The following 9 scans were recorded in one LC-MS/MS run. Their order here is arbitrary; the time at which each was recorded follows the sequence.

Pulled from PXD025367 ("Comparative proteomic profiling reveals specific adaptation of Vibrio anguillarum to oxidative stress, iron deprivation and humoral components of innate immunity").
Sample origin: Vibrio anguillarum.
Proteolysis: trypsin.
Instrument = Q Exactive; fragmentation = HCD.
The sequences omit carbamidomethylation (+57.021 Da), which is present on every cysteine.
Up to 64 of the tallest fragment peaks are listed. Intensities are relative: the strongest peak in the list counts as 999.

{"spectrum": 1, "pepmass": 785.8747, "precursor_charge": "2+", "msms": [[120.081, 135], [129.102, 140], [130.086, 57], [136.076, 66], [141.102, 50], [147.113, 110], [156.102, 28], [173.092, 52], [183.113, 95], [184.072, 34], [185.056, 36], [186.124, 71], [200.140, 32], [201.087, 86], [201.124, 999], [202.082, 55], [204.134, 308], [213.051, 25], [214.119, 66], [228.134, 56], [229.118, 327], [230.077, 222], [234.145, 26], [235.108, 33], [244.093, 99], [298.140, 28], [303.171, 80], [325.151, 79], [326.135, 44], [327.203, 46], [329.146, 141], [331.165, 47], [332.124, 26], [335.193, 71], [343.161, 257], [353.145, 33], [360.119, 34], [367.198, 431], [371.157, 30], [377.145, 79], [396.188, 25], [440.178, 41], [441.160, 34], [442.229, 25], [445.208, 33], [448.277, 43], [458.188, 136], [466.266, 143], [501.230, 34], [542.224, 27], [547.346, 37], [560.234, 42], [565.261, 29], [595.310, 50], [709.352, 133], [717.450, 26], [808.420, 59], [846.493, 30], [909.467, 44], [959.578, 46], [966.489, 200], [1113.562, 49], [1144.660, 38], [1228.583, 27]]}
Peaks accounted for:
147.113	y1
204.134	y2
367.198	y3
466.266	y4
595.310	y5
709.352	y6
808.420	y7
909.467	y8
966.489	y9
1113.562	y10
1228.583	y11
229.118	b2
343.161	b3
458.188	b4
129.102	y1-H2O
130.086	y1-NH3
186.124	y2-H2O
325.151	b3-H2O
326.135	b3-NH3
440.178	b4-H2O
441.160	b4-NH3
201.124	a2
200.140	internal LN-CO
202.082	internal ND-CO
214.119	internal VN
228.134	internal LN
230.077	internal ND
244.093	internal NE
377.145	internal NDF
442.229	internal VNEV
120.081	Imm-F
136.076	Imm-Y
Suggested sequence: DLNDFGTVNEVYGK
ID confidence: 0.99
Another precursor seems to contribute: AEQVNALEAVVITSK, 2+, precursor 786.44. Ions: b2 201.087, y2 234.145, b3 329.146, y3 335.193, y4 448.277, y5 547.346, y7 717.450, y8 846.493, y9 959.578, y11 1144.660
Elution time: 31.1 minutes

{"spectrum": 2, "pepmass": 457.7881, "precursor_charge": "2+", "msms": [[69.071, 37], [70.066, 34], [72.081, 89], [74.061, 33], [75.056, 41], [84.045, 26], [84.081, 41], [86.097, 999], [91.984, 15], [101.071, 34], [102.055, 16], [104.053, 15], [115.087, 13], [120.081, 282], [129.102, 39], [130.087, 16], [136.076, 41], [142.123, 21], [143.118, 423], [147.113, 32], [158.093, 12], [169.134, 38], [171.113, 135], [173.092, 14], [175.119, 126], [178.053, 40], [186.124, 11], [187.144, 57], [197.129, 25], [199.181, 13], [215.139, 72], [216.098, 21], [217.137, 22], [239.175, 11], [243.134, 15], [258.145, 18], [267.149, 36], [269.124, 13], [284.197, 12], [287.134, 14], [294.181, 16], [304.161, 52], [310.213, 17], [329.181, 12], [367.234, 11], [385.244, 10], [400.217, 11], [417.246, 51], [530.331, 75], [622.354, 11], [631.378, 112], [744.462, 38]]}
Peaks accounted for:
175.119	y1
304.161	y2
417.246	y3
530.331	y4
631.378	y5
744.462	y6
171.113	b2
284.197	b3
385.244	b4
158.093	y1-NH3
287.134	y2-NH3
400.217	y3-NH3
367.234	b4-H2O
143.118	a2
187.144	internal IT-CO
197.129	internal IT-H2O
215.139	internal IT
243.134	internal LE
74.061	Imm-T
84.045	Imm-E-H2O
86.097	Imm-L/I
102.055	Imm-E
Suggested sequence: GIITLLER
ID confidence: 0.99
Elution time: 30.3 minutes

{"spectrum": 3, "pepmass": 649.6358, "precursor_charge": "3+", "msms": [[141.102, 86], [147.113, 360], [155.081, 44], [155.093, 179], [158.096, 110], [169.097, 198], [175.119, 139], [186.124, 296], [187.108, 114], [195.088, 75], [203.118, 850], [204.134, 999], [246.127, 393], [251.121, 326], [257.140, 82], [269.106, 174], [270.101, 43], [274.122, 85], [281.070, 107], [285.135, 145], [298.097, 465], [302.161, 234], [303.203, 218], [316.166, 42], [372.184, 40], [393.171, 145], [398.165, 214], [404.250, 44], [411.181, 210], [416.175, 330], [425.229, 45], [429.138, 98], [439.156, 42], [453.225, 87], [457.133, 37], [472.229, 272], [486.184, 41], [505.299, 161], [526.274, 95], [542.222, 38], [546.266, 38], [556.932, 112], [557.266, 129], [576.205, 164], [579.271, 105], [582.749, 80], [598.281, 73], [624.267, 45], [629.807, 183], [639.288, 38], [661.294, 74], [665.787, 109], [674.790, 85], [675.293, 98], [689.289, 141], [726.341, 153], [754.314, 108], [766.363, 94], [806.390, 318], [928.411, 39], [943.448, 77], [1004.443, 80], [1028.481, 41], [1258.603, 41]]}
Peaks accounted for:
147.113	y1
204.134	y2
303.203	y3
404.250	y4
505.299	y5
806.390	y8
943.448	y9
472.229	y9^2
1258.603	y12
629.807	y12^2
766.363	y14^2
556.932	y15^3
416.175	b3
576.205	b4
689.289	b5
1004.443	b8
186.124	y2-H2O
187.108	y2-NH3
398.165	b3-H2O
251.121	a2
661.294	a5
141.102	internal PA-CO
169.097	internal PA
195.088	internal HG
246.127	internal CL-CO
257.140	internal FH-CO
269.106	internal MH
270.101	internal HC-CO
274.122	internal CL
285.135	internal FH
298.097	internal HC
316.166	internal PAF
411.181	internal HCL
429.138	internal MHC
439.156	internal HGED
453.225	internal PAFH
542.222	internal MHCL
639.288	internal PAFHGE
557.266	y15^3 isotope
Suggested sequence: FMHCLPAFHGEDTTVGK
ID confidence: 0.99
Elution time: 18.5 minutes

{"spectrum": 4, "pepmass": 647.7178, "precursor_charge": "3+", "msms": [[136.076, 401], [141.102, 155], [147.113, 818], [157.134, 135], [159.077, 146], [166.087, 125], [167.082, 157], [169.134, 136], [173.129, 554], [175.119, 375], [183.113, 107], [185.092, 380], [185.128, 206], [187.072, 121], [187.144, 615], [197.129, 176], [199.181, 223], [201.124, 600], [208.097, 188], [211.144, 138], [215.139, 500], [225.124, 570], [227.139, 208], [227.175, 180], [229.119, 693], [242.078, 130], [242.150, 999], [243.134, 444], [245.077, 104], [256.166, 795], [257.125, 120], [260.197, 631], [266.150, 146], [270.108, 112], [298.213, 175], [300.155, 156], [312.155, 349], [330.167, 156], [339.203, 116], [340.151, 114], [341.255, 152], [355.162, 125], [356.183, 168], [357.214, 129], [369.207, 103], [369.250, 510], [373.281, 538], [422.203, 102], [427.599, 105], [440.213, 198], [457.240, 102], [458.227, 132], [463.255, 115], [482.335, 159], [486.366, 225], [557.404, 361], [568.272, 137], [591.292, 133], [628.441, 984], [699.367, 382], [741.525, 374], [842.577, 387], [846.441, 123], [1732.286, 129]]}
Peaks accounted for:
147.113	y1
260.197	y2
373.281	y3
187.144	y3^2
486.366	y4
557.404	y5
628.441	y6
741.525	y7
842.577	y8
242.150	b2
457.240	b4
699.367	b6
225.124	b2-NH3
440.213	b4-NH3
256.166	internal LAA
298.213	internal AIL
300.155	internal IDA
312.155	internal SLE-H2O
330.167	internal SLE
357.214	internal TLAA
369.250	internal LAAI
458.227	internal QSLE
Suggested sequence: LQQSLEIDATTLAAILLK
ID confidence: 0.99
Elution time: 65.9 minutes

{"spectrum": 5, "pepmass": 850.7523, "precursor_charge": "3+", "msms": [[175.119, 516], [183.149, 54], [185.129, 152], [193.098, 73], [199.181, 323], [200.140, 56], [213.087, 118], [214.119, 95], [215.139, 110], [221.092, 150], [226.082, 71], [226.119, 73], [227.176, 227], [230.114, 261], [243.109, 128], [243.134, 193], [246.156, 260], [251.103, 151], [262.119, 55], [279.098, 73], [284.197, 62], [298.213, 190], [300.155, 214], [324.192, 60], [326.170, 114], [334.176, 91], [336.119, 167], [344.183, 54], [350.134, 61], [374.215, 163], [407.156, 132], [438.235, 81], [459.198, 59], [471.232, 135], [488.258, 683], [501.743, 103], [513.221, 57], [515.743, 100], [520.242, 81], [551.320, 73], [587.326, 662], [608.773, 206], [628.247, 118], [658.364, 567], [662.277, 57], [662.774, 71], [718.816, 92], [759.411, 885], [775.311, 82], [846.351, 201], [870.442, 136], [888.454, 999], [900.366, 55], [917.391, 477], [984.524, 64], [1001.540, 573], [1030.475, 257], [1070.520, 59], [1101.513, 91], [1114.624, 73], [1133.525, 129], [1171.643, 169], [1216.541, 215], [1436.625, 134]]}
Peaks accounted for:
175.119	y1
246.156	y2
374.215	y3
488.258	y4
587.326	y5
658.364	y6
759.411	y7
888.454	y8
1001.540	y9
1114.624	y10
1171.643	y11
262.119	b2
513.221	b4
628.247	b5
775.311	b6
846.351	b7
917.391	b8
459.198	b8^2
1030.475	b9
515.743	b9^2
1101.513	b10
1216.541	b11
608.773	b11^2
1436.625	b13
718.816	b13^2
471.232	y4-NH3
870.442	y8-H2O
900.366	b8-NH3
185.129	internal AI
193.098	internal YG-CO
199.181	internal LL-CO
214.119	internal VN
215.139	internal LE-CO
221.092	internal YG
227.176	internal LL
243.109	internal NQ
243.134	internal LE
251.103	internal DY-CO
279.098	internal DY
284.197	internal GLL
300.155	internal IAD
326.170	internal LET-H2O
334.176	internal YGL
336.119	internal DYG
344.183	internal LET
350.134	internal ADY
407.156	internal ADYG
Suggested sequence: FNNHDFAAIADYGLLETAVNQAR
ID confidence: 0.99
Elution time: 45.1 minutes

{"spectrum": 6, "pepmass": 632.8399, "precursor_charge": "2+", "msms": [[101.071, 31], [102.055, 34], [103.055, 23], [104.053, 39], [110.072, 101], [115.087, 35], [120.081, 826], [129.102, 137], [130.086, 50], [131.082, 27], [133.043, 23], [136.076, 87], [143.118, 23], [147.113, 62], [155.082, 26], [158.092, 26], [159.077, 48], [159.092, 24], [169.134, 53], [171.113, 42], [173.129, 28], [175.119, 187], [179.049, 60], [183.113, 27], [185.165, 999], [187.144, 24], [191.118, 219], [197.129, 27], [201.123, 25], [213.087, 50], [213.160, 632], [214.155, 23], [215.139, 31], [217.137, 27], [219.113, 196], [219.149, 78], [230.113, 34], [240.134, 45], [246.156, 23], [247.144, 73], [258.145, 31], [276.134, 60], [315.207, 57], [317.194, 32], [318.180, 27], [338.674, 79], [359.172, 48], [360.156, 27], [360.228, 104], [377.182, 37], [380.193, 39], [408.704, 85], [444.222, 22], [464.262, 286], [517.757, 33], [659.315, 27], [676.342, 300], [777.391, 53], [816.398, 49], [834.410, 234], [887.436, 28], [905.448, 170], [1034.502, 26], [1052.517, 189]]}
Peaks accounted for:
175.119	y1
246.156	y2
317.194	y3
464.262	y4
676.342	y6
338.674	y6^2
777.391	y7
834.410	y8
905.448	y9
1052.517	y10
213.160	b2
360.228	b3
158.092	y1-NH3
659.315	y6-NH3
380.193	y7-H2O^2
816.398	y8-H2O
408.704	y8-H2O^2
887.436	y9-H2O
444.222	y9-H2O^2
1034.502	y10-H2O
517.757	y10-H2O^2
185.165	a2
131.082	internal GT-CO
159.077	internal GT
191.118	internal FA-CO
213.087	internal PD
219.113	internal FA
219.149	internal VF-CO
230.113	internal AGT
247.144	internal VF
276.134	internal FAG
318.180	internal VFA
360.156	internal PDF
377.182	internal FAGT
120.081	Imm-F
Suggested sequence: IVFAGTPDFAAR
ID confidence: 0.99
Elution time: 28.7 minutes

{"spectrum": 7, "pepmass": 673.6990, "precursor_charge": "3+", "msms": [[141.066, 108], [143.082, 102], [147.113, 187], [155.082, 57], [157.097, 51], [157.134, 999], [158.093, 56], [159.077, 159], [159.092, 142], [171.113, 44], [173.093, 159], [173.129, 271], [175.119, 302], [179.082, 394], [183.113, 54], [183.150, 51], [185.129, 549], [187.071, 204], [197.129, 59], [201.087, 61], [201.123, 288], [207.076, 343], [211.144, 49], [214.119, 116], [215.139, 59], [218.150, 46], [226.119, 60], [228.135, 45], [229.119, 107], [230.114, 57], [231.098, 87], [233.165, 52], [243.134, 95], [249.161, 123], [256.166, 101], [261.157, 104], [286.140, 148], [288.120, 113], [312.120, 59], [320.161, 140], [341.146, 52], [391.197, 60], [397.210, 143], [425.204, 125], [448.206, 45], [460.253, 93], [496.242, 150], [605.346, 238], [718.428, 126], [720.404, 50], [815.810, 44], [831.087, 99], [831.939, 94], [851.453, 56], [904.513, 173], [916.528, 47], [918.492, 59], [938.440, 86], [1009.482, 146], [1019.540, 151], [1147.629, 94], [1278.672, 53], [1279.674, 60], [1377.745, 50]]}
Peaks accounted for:
175.119	y1
605.346	y5
718.428	y6
904.513	y7
1019.540	y8
1147.629	y9
1278.672	y10
1377.745	y11
831.939	y14^2
185.129	b2
256.166	b3
158.093	y1-NH3
157.134	a2
230.114	internal ATG
286.140	internal GEV
288.120	internal TGE
159.092	Imm-W
1279.674	y10 isotope
Suggested sequence: ALATGEVVMKDWLSMLVR
ID confidence: 0.99
Elution time: 56.2 minutes

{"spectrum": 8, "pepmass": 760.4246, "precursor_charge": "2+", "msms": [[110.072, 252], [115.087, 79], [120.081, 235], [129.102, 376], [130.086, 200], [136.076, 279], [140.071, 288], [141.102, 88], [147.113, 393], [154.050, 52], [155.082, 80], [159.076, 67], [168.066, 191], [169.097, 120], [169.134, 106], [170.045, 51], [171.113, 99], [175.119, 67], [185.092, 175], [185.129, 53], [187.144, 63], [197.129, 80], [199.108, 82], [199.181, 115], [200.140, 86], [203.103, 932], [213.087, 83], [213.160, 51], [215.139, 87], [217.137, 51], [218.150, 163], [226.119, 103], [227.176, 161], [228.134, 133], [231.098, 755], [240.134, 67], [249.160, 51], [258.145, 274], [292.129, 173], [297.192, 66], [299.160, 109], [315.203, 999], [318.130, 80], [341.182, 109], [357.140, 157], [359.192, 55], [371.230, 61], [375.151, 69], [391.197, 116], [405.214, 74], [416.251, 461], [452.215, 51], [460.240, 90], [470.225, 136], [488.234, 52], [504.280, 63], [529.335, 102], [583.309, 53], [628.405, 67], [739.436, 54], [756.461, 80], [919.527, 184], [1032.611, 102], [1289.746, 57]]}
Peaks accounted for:
147.113	y1
218.150	y2
315.203	y3
416.251	y4
529.335	y5
628.405	y6
756.461	y7
919.527	y8
1032.611	y9
1289.746	y12
231.098	b2
318.130	b3
375.151	b4
488.234	b5
129.102	y1-H2O
130.086	y1-NH3
200.140	y2-H2O
297.192	y3-H2O
739.436	y7-NH3
213.087	b2-H2O
357.140	b4-H2O
470.225	b5-H2O
583.309	b6-H2O
203.103	a2
460.240	a5
141.102	internal PA-CO
169.097	internal PA
171.113	internal GL
187.144	internal LT-CO
197.129	internal LT-H2O
199.108	internal TP
199.181	internal LL-CO
213.160	internal VL
215.139	internal LT
227.176	internal LL
228.134	internal QV
240.134	internal SGL-H2O
258.145	internal SGL
292.129	internal YQ
371.230	internal SGLL
391.197	internal YQV
405.214	internal LYQ
504.280	internal LYQV
136.076	Imm-Y
Suggested sequence: TESGLLYQVLTPAK
ID confidence: 0.99
Elution time: 35.5 minutes

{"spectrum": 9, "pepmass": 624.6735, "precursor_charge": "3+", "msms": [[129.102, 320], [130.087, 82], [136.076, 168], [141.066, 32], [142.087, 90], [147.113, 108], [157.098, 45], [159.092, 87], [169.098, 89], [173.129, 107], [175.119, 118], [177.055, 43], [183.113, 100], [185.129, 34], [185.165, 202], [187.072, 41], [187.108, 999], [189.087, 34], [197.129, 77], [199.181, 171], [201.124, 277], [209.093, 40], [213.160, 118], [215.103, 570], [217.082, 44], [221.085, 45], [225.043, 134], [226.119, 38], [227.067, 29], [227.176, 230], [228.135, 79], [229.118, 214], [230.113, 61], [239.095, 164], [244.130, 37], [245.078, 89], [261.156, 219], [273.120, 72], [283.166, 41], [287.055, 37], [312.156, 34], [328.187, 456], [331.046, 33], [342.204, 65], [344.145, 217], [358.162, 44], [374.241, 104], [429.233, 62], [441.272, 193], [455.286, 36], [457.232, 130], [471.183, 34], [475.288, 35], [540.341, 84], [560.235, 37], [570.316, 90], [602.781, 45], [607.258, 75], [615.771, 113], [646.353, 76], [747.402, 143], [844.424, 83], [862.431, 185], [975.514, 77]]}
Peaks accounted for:
147.113	y1
261.156	y2
374.241	y3
475.288	y4
646.353	y6
747.402	y7
862.431	y8
975.514	y9
215.103	b2
328.187	b3
441.272	b4
540.341	b5
129.102	y1-H2O
130.087	y1-NH3
244.130	y2-NH3
844.424	y8-H2O
187.108	a2
185.165	internal VL-CO
189.087	internal DT-CO
199.181	internal LL-CO
201.124	internal VE-CO
213.160	internal VL
217.082	internal DT
227.067	internal ED-H2O
227.176	internal LL
228.135	internal LN
229.118	internal VE
245.078	internal ED
273.120	internal TGN
342.204	internal LVE
344.145	internal VED
358.162	internal EDI
455.286	internal LLVE
457.232	internal LVED
Suggested sequence: DVLLVEDIIDTGNTLNK
ID confidence: 0.99
Elution time: 56.3 minutes